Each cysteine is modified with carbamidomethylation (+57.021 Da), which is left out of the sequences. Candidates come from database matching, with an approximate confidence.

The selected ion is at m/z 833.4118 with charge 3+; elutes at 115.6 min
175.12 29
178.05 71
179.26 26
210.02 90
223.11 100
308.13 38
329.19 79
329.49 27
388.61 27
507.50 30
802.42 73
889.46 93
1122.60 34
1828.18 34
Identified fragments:
y1 175.12
y3 329.19
y8 802.42
y9 889.46
b3 308.13
a2 223.11
Suggested sequence: SYGSVSAFKDSVMLHSTGAMIPGR
Match probability: 0.60

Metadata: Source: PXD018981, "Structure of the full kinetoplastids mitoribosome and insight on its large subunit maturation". The study covers Leishmania tarentolae and Trypanosoma cruzi cruzi. Enzymatic digestion was performed using trypsin. These spectra were measured on Q Exactive.